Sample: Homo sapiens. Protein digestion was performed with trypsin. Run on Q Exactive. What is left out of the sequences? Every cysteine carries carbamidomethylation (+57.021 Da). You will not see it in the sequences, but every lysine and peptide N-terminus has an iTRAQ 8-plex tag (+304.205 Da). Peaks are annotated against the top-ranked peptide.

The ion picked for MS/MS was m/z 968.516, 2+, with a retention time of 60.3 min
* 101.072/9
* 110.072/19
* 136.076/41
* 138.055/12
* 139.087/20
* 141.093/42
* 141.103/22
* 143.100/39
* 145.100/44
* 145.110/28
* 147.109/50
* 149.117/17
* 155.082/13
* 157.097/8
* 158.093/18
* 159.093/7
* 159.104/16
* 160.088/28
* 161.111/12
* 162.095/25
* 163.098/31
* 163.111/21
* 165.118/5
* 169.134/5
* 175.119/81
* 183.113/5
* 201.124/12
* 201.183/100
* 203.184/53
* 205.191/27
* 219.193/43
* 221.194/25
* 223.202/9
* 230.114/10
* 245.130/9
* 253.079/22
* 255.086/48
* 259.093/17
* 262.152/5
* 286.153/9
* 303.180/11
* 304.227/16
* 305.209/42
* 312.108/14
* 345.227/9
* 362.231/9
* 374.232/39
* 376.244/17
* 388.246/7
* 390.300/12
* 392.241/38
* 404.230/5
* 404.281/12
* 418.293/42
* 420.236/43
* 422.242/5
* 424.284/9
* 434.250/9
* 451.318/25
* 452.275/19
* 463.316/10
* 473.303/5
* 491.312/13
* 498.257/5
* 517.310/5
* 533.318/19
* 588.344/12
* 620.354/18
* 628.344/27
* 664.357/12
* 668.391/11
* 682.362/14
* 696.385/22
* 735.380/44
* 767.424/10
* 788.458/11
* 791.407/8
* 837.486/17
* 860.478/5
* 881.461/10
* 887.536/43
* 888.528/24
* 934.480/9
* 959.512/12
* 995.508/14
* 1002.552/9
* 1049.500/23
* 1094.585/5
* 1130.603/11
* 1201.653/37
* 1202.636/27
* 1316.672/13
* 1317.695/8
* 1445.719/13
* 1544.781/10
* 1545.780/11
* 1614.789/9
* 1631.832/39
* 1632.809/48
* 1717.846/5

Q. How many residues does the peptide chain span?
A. Peptide length = 15 residues.

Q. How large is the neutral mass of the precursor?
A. The value is 1935.017 Da, the product of (m/z − 1.00728) and 2.

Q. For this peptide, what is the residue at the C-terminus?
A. Arginine (R).

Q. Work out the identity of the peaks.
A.
y1 175.119
y2 303.180
y3 404.230
y4 517.310
y5 588.344
y7 788.458
y8 887.536
y9 1002.552
y10 1130.603
y11 1201.653
y12 1316.672
y13 1445.719
y14 1544.781
b1 392.241
b2 491.312
b3 620.354
b4 735.380
b6 934.480
b7 1049.500
y1-NH3 158.093
y2-NH3 286.153
b2-H2O 473.303
a2 463.316
precursor-H2O(2+) 959.512
Imm-Q 101.072
whole tag 305.209
y14 isotope 1545.780

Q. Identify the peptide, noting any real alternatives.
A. SVEDAQDVSLALTQR
Assignment confidence: secure
Close rivals: nothing close

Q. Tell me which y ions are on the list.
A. y1, y2, y3, y4, y5, y7, y8, y9, y10, y11, y12, y13 and y14.

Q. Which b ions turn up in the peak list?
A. b1, b2, b3, b4, b6 and b7.

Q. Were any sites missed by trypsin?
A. None were missed.

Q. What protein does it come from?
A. Collagen alpha-3(VI) chain (COL6A3, P12111), residues 1755 to 1769.